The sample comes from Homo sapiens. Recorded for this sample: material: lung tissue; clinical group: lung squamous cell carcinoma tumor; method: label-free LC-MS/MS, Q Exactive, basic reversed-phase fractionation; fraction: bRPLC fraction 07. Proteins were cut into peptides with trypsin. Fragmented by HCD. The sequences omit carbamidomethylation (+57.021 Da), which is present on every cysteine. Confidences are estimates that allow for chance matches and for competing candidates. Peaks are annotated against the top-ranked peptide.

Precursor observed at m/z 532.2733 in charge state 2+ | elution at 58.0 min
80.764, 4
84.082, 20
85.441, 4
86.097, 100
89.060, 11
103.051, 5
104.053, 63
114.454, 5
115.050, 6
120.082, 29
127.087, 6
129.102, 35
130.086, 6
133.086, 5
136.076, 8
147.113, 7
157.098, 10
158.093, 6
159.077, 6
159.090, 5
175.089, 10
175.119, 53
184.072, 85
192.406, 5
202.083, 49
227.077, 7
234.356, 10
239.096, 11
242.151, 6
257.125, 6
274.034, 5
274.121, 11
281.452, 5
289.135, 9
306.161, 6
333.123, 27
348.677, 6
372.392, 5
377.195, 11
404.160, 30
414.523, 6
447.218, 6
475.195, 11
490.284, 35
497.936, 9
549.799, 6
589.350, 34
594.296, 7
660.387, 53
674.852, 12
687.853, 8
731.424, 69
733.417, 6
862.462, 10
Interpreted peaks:
mz,ion
86.10,immonium L/I
103.05,a1
104.05,immonium M
158.09,y1-NH3
175.12,y1
184.07,b2-H2O
202.08,b2
242.15,internal AAV
274.12,internal AMA
289.14,y2-NH3
306.16,y2
333.12,b3
377.20,y3
404.16,b4
475.20,b5
490.28,y4
589.35,y5
660.39,y6
731.42,y7
862.46,y8
Interpretation: [+43.0058]-SAMAAVLAMR (0.99)
Modifications: carbamylation on the N-terminus
Chemical formula: C43H78N14O13S2
Mass error: +0.6 ppm
Intensity explained: 70%
From protein: Protein PML (PML, P29590)
Location: 742-751
Neutral mass: 1062.532 Da